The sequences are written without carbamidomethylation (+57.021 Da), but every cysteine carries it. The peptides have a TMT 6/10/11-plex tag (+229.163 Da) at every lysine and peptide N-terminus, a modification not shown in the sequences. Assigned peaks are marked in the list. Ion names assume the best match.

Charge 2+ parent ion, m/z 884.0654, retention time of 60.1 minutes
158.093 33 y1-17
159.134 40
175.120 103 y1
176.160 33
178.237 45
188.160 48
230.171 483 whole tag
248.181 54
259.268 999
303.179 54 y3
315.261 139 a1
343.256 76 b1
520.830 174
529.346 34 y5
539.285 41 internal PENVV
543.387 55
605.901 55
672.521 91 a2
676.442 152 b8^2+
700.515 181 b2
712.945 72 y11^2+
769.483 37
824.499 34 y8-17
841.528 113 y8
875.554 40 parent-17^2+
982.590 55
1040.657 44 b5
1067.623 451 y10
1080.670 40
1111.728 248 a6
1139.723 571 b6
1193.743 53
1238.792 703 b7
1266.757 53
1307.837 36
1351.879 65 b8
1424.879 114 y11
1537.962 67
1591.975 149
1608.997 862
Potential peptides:
#1 IKPENVVIIGAR (confidence 99%)
Modifications: only the fixed ones; Precursor error: -1.2 ppm; Cleavages seen: 9 of 11; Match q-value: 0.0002; Organism: Bacillus subtilis

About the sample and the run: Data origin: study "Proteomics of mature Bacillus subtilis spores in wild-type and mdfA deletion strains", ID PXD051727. Origin (species): Bacillus subtilis PY79. The sample: strain: PY79; material: mature spores; extract: high pH reversed-phase peptide fraction; fraction: 7. The peptides result from digestion with trypsin. Data were collected on Orbitrap Fusion.